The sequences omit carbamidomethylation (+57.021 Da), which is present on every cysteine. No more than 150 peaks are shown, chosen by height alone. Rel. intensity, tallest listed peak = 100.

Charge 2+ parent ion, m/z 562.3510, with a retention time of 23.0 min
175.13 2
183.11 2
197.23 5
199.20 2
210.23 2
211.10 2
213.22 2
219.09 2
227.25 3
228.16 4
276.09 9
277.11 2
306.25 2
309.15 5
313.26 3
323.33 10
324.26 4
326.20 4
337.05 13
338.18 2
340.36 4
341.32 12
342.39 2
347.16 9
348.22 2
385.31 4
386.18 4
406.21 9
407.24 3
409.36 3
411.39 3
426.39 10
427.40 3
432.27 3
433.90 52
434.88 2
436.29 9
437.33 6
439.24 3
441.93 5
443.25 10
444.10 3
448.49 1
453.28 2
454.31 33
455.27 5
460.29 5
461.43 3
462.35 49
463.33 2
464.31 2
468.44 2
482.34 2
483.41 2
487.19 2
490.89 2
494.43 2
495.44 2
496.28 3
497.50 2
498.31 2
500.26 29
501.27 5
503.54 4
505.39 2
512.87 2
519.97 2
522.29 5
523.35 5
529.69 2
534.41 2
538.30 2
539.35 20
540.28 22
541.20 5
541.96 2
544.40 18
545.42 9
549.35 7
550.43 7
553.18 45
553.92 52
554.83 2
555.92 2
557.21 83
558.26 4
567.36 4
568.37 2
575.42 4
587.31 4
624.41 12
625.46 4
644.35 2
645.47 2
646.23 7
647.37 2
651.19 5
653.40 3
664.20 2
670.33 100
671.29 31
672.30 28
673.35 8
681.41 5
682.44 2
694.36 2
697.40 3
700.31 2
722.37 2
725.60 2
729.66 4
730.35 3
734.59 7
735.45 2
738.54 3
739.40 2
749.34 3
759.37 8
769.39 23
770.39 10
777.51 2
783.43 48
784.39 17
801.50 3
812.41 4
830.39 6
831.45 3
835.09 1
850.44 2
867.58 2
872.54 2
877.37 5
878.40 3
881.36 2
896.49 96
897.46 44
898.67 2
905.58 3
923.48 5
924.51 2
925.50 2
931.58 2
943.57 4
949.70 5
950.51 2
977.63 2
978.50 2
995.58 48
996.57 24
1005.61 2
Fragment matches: y1 at 175.13, b2-H2O at 210.23, b2 at 228.16, a3 at 313.26, b3-H2O at 323.33, b3 at 341.32, y3 at 386.18, a4 at 426.39, b4-H2O at 436.29, y4 at 443.25, y4 isotope at 444.10, b4 at 454.31, b4 isotope at 455.27, y5 at 500.26, y5 isotope at 501.27, y6-NH3 at 540.28, y6-NH3 isotope at 541.20, b5-H2O at 549.35, b5-NH3 at 550.43, p-H2O++ at 553.18, y6 at 557.21, y6 isotope at 558.26, b5 at 567.36, b5 isotope at 568.37, b6 at 624.41, b6 isotope at 625.46, y7 at 670.33, y7 isotope at 671.29, b7 at 681.41, b7 isotope at 682.44, b8 at 738.54, b8 isotope at 739.40, y8 at 783.43, y8 isotope at 784.39, y9 at 896.49, y9 isotope at 897.46, b10-H2O at 931.58, y10 at 995.58, y10 isotope at 996.57
Best match: KVLILGGGPNR
Confidence: 99%
Modified residues: none
Chemical formula: C50H90N16O13
Intensity explained: 56%
Protein match: Carbamoyl phosphate synthase arginine-specific large chain, chloroplastic (CHLRE_08g358580v5, A0A2K3DGA4)
Residues: 639-649
Neutral mass: 1122.687 Da
Residues whose order the peaks leave open: P9-N10

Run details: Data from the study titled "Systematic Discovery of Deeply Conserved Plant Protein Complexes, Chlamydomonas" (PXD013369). Material from Chlamydomonas reinhardtii was analysed. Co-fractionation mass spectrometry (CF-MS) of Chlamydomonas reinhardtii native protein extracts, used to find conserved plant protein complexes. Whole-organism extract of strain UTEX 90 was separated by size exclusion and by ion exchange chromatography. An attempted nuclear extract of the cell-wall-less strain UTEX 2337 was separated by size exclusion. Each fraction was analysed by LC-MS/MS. Recorded for this sample: run type: fraction series; material: whole cells; fraction: 50. The digest was prepared with trypsin. Fragmentation: CID. Low-resolution MS/MS; allow 0.5 m/z on fragment masses.